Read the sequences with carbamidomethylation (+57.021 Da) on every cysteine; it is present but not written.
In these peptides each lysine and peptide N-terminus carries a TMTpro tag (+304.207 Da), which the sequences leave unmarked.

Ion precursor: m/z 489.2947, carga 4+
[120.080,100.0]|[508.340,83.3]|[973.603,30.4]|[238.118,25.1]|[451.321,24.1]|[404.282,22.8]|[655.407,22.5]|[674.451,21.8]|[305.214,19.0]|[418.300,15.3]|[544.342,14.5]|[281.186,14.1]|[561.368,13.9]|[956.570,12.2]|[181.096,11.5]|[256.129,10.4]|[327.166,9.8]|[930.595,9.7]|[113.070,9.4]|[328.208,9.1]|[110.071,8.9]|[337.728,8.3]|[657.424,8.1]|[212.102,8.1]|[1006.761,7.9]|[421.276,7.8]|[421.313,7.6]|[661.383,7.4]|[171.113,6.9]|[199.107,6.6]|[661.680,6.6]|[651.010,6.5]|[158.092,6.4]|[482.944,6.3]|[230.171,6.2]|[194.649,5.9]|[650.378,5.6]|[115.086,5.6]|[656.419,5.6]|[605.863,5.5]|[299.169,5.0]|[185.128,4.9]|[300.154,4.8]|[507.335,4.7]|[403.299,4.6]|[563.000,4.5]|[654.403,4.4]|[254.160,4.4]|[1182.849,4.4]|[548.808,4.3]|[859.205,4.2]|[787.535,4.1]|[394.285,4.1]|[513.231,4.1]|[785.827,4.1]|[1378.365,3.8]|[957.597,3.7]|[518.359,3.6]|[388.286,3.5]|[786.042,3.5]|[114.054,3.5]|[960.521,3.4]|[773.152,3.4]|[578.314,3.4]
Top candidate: VR(cit)LLADPTGAFGK, 0.90
Modifications: citrullination on R2
Formula: C77[13C]14H150N18[15N]4O24
Monoisotopic mass: 1953.1544 Da
Matched intensity: 72%
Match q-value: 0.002
Species: Homo sapiens
Residues the ladder does not order: P7-A10
Peak labels:
[120.080,100.0] = Imm-F|[508.340,83.3] = y2|[973.603,30.4] = b6|[238.118,25.1] = PTG-18 internal|[451.321,24.1] = y1|[404.282,22.8] = b1|[655.407,22.5] = y3|[674.451,21.8] = b3|[305.214,19.0] = tag ion|[418.300,15.3] = unassigned|[544.342,14.5] = b2-17|[281.186,14.1] = b2^2|[561.368,13.9] = b2|[956.570,12.2] = b6-17|[181.096,11.5] = PT-18 internal|[256.129,10.4] = PTG internal|[327.166,9.8] = PTGA internal|[930.595,9.7] = unassigned|[113.070,9.4] = unassigned|[328.208,9.1] = y3^2|[110.071,8.9] = unassigned|[337.728,8.3] = b3^2|[657.424,8.1] = b3-17|[212.102,8.1] = unassigned|[1006.761,7.9] = unassigned|[421.276,7.8] = b5-17^2|[421.313,7.6] = unassigned|[661.383,7.4] = unassigned|[171.113,6.9] = PT-28 internal|[199.107,6.6] = PT internal|[661.680,6.6] = unassigned|[651.010,6.5] = unassigned|[158.092,6.4] = unassigned|[482.944,6.3] = unassigned|[230.171,6.2] = unassigned|[194.649,5.9] = unassigned|[650.378,5.6] = b10^2|[115.086,5.6] = unassigned|[656.419,5.6] = unassigned|[605.863,5.5] = b9-18^2|[299.169,5.0] = unassigned|[185.128,4.9] = LA internal|[300.154,4.8] = LAD internal|[507.335,4.7] = unassigned|[403.299,4.6] = unassigned|[563.000,4.5] = unassigned|[654.403,4.4] = unassigned|[254.160,4.4] = unassigned|[1182.849,4.4] = unassigned|[548.808,4.3] = y8^2|[859.205,4.2] = unassigned|[787.535,4.1] = b4|[394.285,4.1] = unassigned|[513.231,4.1] = unassigned|[785.827,4.1] = unassigned|[1378.365,3.8] = unassigned|[957.597,3.7] = unassigned|[518.359,3.6] = unassigned|[388.286,3.5] = unassigned|[786.042,3.5] = unassigned|[114.054,3.5] = unassigned|[960.521,3.4] = unassigned|[773.152,3.4] = unassigned|[578.314,3.4] = unassigned

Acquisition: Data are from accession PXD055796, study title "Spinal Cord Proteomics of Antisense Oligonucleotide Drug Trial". Biological source: Homo sapiens. Enzymatic digestion was performed using trypsin. Peptides were fragmented with HCD and the spectra were recorded on Orbitrap Astral.